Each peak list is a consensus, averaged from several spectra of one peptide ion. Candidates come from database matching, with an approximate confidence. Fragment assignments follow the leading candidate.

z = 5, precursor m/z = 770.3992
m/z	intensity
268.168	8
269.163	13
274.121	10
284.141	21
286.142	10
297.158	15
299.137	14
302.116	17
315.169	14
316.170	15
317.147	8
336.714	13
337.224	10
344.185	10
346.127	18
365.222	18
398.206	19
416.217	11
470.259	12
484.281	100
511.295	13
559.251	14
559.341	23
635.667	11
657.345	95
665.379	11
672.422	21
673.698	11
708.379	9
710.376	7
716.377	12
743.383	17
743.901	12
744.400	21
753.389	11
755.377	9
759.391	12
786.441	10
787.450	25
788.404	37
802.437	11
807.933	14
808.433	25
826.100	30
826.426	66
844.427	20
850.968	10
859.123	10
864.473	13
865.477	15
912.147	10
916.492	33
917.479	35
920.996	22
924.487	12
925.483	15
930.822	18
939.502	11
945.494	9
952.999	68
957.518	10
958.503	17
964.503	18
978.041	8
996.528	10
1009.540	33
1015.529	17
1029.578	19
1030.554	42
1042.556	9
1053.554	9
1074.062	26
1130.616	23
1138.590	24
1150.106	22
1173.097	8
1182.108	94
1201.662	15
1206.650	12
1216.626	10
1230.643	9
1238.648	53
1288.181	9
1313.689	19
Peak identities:
- 1182.11: y21^2+
- 953.00: y17^2+
- 826.43: b8-18
- 1238.65: y22^2+
- 788.40: y21^3+
- 1009.54: y18^2+
- 916.49: y8
- 826.10: y22^3+
- 1074.06: y19^2+
- 787.45: y7
- 1138.59: y20^2+
- 559.34: y5
- 1130.62: y10
- 921.00: y17-64^2+
- 1150.11: y21-64^2+
- 672.42: y6
- 844.43: b8
- 1029.58: y9
- 346.13: int. SEE
- 964.50: y27^3+
- 930.82: y26^3+
- 743.38: b7
- 316.17: b3
- 1201.66: y11
- 315.17: int. GGTV
- 336.71: y6^2+
- 716.38: y19^3+
- 1206.65: y22-64^2+
- 470.26: int. LQDI
- 759.39: y20^3+
- 924.49: y16^2+
- 635.67: y17^3+
- 939.50: b9-18
- 665.38: y12^2+
- 344.19: int. TLE
- 286.14: int. DLG
- 850.97: y15^2+
- 957.52: b9
- 786.44: y14^2+
- 859.12: y23^3+
- 1288.18: y23^2+
- 1173.10: y21-18^2+
- 317.15: int. TGGT
Proposed sequence: AMLQDIATLTGGTVISEEIGM[+15.9949]ELEKATLEDLGQAKR (near certain, 99%)
Molecular formula: C163H279N43O59S2 | Monoisotopic mass: 3846.9595 Da | Share of listed intensity explained: 56% | Bonds covered: 23 of 35 | Protein match: Chaperonin GroEL (groEL, P0A6F5)

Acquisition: The sample was taken from Escherichia coli. Fragmentation was done with HCD.